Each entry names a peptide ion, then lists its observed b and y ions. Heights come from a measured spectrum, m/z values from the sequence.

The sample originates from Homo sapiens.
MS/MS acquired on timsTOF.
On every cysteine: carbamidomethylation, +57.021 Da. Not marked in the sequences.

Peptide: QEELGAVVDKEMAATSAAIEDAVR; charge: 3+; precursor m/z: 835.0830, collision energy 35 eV
460.251:74 <y(4)+>
466.246:45 <y(9)++>
552.288:84 <y(11)++>
589.294:81 <y(5)+>
599.801:89 <b(11)++>
628.294:8 <b(6)+>
702.378:71 <y(6)+>
727.362:23 <b(7)+>
773.415:63 <y(7)+>
786.882:86 <b(15)++>
826.430:40 <b(8)+>
844.452:83 <y(8)+>
931.484:46 <y(9)+>
938.478:100 <y(18)++>
1002.507:74 <y(20)++>
1022.499:100 <b(20)++>
1059.049:67 <y(21)++>
1103.569:29 <y(11)+>
1198.595:79 <b(11)+>
1329.635:32 <b(12)+>

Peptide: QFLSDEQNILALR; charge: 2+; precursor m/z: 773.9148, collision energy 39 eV
175.119:57 <y(1)+>
276.134:20 <b(2)+>
288.203:60 <y(2)+>
359.240:68 <y(3)+>
389.218:49 <b(3)+>
472.324:100 <y(4)+>
585.408:22 <y(5)+>
699.451:66 <y(6)+>
827.510:50 <y(7)+>
848.378:53 <b(7)+>
956.552:43 <y(8)+>
962.421:32 <b(8)+>
1071.579:58 <y(9)+>
1158.611:80 <y(10)+>
1188.589:42 <b(10)+>
1271.695:81 <y(11)+>

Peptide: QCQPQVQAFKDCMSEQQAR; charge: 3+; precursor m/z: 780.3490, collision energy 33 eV
417.155:39 <b(3)+>
502.273:53 <y(4)+>
626.774:73 <y(10)++>
631.316:46 <y(5)+>
700.308:47 <y(11)++>
718.348:17 <y(6)+>
735.827:17 <y(12)++>
741.335:45 <b(6)+>
799.856:38 <y(13)++>
849.388:46 <y(7)+>
849.390:53 <y(14)++>
940.431:100 <b(8)+>
961.946:48 <y(16)++>
1009.419:34 <y(8)+>
1025.975:50 <y(17)++>
1124.446:71 <y(9)+>

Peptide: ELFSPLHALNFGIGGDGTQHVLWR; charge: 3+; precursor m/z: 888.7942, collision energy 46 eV
243.134:24 <b(2)+>
355.708:28 <y(5)++>
361.198:60 <y(2)+>
390.202:46 <b(3)+>
419.738:24 <y(6)++>
448.237:55 <b(8)++>
470.262:32 <y(7)++>
474.282:58 <y(3)+>
477.234:46 <b(4)+>
498.772:36 <y(8)++>
504.779:18 <b(9)++>
556.286:25 <y(9)++>
561.801:23 <b(10)++>
573.351:50 <y(4)+>
574.287:28 <b(5)+>
584.797:79 <y(10)++>
613.307:79 <y(11)++>
635.335:22 <b(11)++>
663.846:57 <b(12)++>
669.849:59 <y(12)++>
687.371:9 <b(6)+>
698.360:41 <y(13)++>
710.410:100 <y(5)+>
771.894:31 <y(14)++>
824.430:17 <b(7)+>
828.916:44 <y(15)++>
838.468:22 <y(6)+>
885.458:35 <y(16)++>
895.467:30 <b(8)+>
920.976:30 <y(17)++>
939.516:21 <y(7)+>
989.506:21 <y(18)++>
996.537:29 <y(8)+>
1008.551:21 <b(9)+>
1046.516:22 <b(20)++>
1094.574:56 <y(20)++>
1096.050:22 <b(21)++>
1111.564:34 <y(9)+>
1122.594:24 <b(10)+>
1138.090:19 <y(21)++>
1152.592:10 <b(22)++>
1168.586:22 <y(10)+>
1211.624:29 <y(22)++>
1225.607:52 <y(11)+>
1269.663:4 <b(11)+>
1326.684:10 <b(12)+>
1338.691:15 <y(12)+>
1395.713:29 <y(13)+>
1439.768:26 <b(13)+>
1542.781:19 <y(14)+>

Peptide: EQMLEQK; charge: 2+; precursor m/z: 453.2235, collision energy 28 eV
275.171:65 <y(2)+>
389.149:83 <b(3)+>
404.214:51 <y(3)+>
502.233:53 <b(4)+>
648.339:94 <y(5)+>
759.334:100 <b(6)+>
776.397:36 <y(6)+>

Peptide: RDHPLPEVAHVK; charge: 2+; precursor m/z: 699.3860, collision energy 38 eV
409.194:83 <b(3)+>
454.277:70 <y(4)+>
553.346:61 <y(5)+>
619.331:31 <b(5)+>
779.441:60 <y(7)+>
845.426:100 <b(7)+>
944.495:47 <b(8)+>
989.578:64 <y(9)+>
1015.532:63 <b(9)+>
1152.591:45 <b(10)+>